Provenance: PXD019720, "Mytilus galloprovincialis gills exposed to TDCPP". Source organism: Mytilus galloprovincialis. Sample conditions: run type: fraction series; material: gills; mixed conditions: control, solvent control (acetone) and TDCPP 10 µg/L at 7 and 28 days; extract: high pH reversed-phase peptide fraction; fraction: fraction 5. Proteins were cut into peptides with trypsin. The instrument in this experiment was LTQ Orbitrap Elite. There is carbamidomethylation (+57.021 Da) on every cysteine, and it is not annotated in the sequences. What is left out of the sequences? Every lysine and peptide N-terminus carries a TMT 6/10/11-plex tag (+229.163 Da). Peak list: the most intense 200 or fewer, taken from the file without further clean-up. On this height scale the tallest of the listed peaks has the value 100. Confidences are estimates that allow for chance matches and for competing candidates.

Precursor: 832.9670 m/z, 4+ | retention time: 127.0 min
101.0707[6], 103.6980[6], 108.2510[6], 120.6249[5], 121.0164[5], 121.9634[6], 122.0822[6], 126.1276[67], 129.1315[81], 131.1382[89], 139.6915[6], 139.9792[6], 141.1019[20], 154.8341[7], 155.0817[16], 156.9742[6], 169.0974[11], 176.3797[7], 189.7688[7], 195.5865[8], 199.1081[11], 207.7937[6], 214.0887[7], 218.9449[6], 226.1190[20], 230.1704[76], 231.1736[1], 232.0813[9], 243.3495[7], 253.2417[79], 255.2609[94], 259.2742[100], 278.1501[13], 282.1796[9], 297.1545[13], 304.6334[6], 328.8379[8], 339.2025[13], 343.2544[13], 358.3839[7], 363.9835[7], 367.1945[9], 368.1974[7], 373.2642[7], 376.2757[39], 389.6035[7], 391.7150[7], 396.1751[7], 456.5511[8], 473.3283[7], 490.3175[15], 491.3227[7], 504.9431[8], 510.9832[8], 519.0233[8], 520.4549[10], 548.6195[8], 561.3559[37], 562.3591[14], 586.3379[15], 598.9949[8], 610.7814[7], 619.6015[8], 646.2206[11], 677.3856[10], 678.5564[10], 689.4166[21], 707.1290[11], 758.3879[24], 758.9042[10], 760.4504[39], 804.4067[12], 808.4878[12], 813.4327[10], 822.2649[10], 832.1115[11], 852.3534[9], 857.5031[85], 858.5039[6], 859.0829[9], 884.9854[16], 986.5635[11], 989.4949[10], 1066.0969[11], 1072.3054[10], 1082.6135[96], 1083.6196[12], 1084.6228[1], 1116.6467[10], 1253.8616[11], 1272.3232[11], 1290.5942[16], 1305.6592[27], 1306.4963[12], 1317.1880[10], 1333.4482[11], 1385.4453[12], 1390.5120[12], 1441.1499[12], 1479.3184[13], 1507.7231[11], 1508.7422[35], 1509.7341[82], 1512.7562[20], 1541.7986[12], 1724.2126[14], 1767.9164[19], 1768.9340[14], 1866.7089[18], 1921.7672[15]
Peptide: LQDGDKPAGEAGAVPTPAIPGAPAQANK (prob. 0.90)
Mods: only the fixed ones
Precursor error: -0.2 ppm
Bond coverage: 10 of 27
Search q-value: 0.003
Source protein: Eukaryotic translation initiation factor 3 subunit G (MGAL_10B086930, A0A8B6FYC3)
Organism: Mytilus galloprovincialis
Measured neutral mass: 3327.839 Da
Ions assigned: 101.07 -> imm(Q), 126.13 -> reporter, 129.13 -> reporter, 131.14 -> reporter, 226.12 -> internal PAG, 230.17 -> intact tag, 231.17 -> intact tag M+1, 282.18 -> internal PAI, 297.15 -> internal PAQ, 339.20 -> internal AIPG, 343.25 -> b1, 367.19 -> internal PTPA, 376.28 -> y1, 490.32 -> y2, 491.32 -> y2 M+1, 561.36 -> y3, 562.36 -> y3 M+1, 586.34 -> b3, 689.42 -> y4, 758.39 -> b5, 760.45 -> y5, 857.50 -> y6, 858.50 -> y6 M+1, 1082.61 -> y9, 1083.62 -> y9 M+1, 1084.62 -> y9 M+2